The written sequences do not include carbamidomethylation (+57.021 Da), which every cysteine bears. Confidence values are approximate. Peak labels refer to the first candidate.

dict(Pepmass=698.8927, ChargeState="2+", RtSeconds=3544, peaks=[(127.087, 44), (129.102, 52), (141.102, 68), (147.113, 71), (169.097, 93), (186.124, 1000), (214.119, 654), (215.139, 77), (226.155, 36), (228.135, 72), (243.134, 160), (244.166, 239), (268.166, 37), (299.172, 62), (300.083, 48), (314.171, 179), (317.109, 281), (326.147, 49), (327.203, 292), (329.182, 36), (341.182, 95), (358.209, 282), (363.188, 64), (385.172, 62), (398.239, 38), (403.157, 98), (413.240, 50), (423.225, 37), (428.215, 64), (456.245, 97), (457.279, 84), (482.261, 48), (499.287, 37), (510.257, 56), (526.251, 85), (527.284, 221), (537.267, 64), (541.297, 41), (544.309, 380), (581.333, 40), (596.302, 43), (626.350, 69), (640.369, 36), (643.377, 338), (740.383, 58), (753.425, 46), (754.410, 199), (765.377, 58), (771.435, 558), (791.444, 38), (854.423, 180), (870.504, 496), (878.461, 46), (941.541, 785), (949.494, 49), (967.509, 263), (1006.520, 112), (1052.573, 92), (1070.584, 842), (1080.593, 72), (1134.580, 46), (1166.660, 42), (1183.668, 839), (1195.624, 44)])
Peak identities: 147.113 y1 +K | 244.166 y2 +P | 358.209 y3 +N | 457.279 y4 +V | 544.309 y5 +S | 643.377 y6 +V | 771.435 y7 +Q | 870.504 y8 +V | 941.541 y9 +A | 1070.584 y10 +E | 1183.668 y11 +L | 214.119 b2 +NV | 327.203 b3 +L | 456.245 b4 +E | 527.284 b5 +A | 626.350 b6 +V | 754.410 b7 +Q | 129.102 y1-H2O | 226.155 y2-H2O | 341.182 y3-NH3 | 753.425 y7-H2O | 1052.573 y10-H2O | 510.257 b5-NH3 | 186.124 a2 | 499.287 a5 | 215.139 int(LE-CO) | 228.135 int(VQ) | 243.134 int(LE) | 299.172 int(AVQ) | 314.171 int(LEA) | 398.239 int(AVQV) | 413.240 int(VLEA) | 428.215 int(EAVQ)
Best candidate: NVLEAVQVSVNPK, 0.99
Molecular formula: C61H105N17O20
Monoisotopic mass: 1395.7722 Da
Matched intensity: 79%
Bond coverage: 11 of 12
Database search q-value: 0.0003
Stretches of unproven order: N1-V2
Apparently also in the isolation window: SNDIINTLYTDK (2+), giving 317.109 b3 | 363.188 y3 | 526.251 y4 | 740.383 y6 | 854.423 y7 | 967.509 y8 | 1080.593 y9 | 1195.624 y10

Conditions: Cleavage enzyme: trypsin. Run on Orbitrap Exploris 480.